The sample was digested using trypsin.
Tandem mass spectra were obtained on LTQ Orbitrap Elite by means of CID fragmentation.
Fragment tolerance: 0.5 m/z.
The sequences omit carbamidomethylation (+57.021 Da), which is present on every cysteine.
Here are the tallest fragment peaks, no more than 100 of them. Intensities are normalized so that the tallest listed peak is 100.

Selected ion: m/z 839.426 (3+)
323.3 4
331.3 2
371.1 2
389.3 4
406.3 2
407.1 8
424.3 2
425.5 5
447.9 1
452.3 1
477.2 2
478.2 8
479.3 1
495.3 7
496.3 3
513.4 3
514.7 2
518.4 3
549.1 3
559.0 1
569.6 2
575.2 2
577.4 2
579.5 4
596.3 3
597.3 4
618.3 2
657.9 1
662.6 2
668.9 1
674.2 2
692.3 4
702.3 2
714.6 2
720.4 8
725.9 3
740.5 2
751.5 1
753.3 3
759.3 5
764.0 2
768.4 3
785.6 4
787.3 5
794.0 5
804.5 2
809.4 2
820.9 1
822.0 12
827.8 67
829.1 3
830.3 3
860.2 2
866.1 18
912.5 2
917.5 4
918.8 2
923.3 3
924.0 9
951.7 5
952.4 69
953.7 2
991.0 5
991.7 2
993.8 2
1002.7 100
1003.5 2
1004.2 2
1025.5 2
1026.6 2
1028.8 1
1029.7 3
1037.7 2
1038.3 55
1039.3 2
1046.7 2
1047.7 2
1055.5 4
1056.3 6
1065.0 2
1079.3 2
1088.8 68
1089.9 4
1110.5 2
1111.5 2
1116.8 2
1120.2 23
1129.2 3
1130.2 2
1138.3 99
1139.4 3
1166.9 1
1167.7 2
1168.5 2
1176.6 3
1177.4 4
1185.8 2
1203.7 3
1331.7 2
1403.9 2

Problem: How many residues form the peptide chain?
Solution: Its length is 24 residues.

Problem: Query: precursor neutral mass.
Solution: Computed: 2515.256 Da. Method: (m/z − 1.00728) × 3.

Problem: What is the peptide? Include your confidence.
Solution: QIVTATGDGSIAAQSAQHYVEELK (secure)

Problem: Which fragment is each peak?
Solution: y3 389.3, y4 518.4, y7 917.5, y10 1203.7, y11 1331.7, y14^2+ 794.0, y16^2+ 866.1, y18^2+ 952.4, y19^2+ 1002.7, y20^2+ 1038.3, y21^2+ 1088.8, y22^2+ 1138.3, b5 513.4, y3-H2O 371.1, b5-H2O 495.3, b6-H2O 596.3, b6-NH3 597.3, b8-H2O 768.4, b11-H2O 1025.5, b22-H2O^2+ 1120.2, b11-H2O isotope 1026.6

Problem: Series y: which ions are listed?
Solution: y3, y4, y7, y10, y11, y14, y16, y18, y19, y20, y21 and y22.